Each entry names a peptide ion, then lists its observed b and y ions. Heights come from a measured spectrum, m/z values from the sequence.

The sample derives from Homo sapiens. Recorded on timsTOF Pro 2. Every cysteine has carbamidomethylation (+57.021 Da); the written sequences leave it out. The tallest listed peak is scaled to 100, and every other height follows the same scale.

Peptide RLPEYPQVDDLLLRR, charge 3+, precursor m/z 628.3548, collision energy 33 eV
m/z:335.740, int:89, id:y5^2+
m/z:393.253, int:90, id:y6^2+
m/z:442.735, int:89, id:b7^2+
m/z:496.288, int:49, id:b4
m/z:500.301, int:45, id:y8^2+
m/z:659.351, int:45, id:b5
m/z:694.388, int:71, id:y11^2+
m/z:758.910, int:50, id:y12^2+
m/z:785.499, int:100, id:y6
m/z:807.436, int:92, id:y13^2+
m/z:854.973, int:35, id:b14^2+
m/z:863.978, int:56, id:y14^2+
m/z:884.462, int:26, id:b7
m/z:1098.558, int:51, id:b9
m/z:1213.585, int:40, id:b10

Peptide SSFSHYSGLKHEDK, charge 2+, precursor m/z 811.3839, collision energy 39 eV
m/z:391.182, int:100, id:y3
m/z:656.336, int:73, id:y5
m/z:769.420, int:91, id:y6
m/z:1300.628, int:38, id:y11
m/z:1447.696, int:55, id:y12

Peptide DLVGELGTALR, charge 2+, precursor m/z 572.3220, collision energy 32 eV
m/z:229.118, int:37, id:b2
m/z:328.187, int:20, id:b3
m/z:359.240, int:34, id:y3
m/z:385.208, int:38, id:b4
m/z:460.288, int:55, id:y4
m/z:514.251, int:67, id:b5
m/z:517.309, int:100, id:y5
m/z:627.335, int:66, id:b6
m/z:630.393, int:42, id:y6
m/z:759.436, int:49, id:y7
m/z:816.457, int:62, id:y8
m/z:915.526, int:77, id:y9